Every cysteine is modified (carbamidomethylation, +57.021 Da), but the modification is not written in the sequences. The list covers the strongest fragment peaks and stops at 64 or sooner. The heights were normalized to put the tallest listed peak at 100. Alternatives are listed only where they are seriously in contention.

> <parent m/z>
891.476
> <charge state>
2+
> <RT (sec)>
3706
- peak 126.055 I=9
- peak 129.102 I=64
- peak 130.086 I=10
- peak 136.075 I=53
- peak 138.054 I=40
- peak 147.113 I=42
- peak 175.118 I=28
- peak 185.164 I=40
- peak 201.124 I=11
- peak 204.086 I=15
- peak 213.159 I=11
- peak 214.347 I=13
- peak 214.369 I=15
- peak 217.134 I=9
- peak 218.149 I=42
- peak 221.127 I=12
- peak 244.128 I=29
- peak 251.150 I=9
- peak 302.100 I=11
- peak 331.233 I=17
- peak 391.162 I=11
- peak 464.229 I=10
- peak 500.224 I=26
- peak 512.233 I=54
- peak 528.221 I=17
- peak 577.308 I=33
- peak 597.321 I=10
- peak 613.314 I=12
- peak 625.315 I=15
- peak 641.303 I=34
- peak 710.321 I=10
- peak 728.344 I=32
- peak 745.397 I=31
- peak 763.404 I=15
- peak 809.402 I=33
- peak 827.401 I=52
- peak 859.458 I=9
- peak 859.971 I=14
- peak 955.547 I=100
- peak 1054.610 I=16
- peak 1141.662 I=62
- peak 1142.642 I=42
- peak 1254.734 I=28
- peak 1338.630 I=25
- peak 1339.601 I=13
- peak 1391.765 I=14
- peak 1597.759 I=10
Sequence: TAAM(+15.99)HLSVPLGEDIIAK
Assignment confidence: very strong, 99%
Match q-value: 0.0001; Protein's organism: Dreissena polymorpha; Precursor neutral mass: 1780.937 Da; Order not fixed by the main ion series: T1-A3, P9-L10, G11-D13
Fragment assignments: y1-H2O 129.102; y1-NH3 130.086; y1 147.113; y2-NH3 201.124; y2 218.149; b3 244.128; int HL 251.150; int GED 302.100; y3 331.233; b4 391.162; a5 500.224; int PLGED 512.233; b5 528.221; b6-CH4SO 577.308; a6 613.314; int PLGEDI 625.315; b6 641.303; b7-H2O 710.321; b7 728.344; y7 745.397; b8-CH4SO 763.404; b8-H2O 809.402; b8 827.401; y9 955.547; y10 1054.610; y11 1141.662; y12 1254.734; b13 1338.630; y13 1391.765

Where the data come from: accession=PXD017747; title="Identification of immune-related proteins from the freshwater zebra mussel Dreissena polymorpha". Organism(s): Dreissena polymorpha. For digestion, trypsin was used. Acquired on Q Exactive HF.